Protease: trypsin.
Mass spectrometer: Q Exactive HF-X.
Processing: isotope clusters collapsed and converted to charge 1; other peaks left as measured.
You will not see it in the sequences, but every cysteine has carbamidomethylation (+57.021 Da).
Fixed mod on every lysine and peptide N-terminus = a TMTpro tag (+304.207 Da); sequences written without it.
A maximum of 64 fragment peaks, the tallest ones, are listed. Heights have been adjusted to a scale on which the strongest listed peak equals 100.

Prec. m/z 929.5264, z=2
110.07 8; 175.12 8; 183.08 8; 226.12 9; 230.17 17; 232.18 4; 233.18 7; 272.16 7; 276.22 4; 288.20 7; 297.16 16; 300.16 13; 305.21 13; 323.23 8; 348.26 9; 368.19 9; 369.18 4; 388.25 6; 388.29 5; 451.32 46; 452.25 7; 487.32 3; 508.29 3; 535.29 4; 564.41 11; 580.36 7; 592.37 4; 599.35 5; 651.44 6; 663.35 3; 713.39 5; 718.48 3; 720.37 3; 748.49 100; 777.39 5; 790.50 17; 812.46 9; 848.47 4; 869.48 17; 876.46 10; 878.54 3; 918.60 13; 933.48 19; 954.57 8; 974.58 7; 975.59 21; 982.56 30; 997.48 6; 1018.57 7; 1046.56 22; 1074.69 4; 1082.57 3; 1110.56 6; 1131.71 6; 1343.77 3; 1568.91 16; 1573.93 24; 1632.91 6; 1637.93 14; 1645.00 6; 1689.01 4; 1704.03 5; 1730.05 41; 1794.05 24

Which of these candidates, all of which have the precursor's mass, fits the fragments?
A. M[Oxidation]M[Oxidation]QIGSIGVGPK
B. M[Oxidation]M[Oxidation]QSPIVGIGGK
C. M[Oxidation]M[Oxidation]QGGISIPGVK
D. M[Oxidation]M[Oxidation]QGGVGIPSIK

(D)

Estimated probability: 0.99
Peaks accounted for: 305.21 [whole tag]; 451.32 [y1]; 452.25 [b1]; 535.29 [b2-CH4SO]; 564.41 [y2]; 651.44 [y3]; 663.35 [b3-CH4SO]; 720.37 [b4-CH4SO]; 748.49 [y4]; 777.39 [b5-CH4SO]; 876.46 [b6-CH4SO]; 918.60 [y6]; 933.48 [b7-CH4SO]; 997.48 [b7]; 1046.56 [b8-CH4SO]; 1074.69 [y8]; 1082.57 [a8]; 1110.56 [b8]; 1131.71 [y9]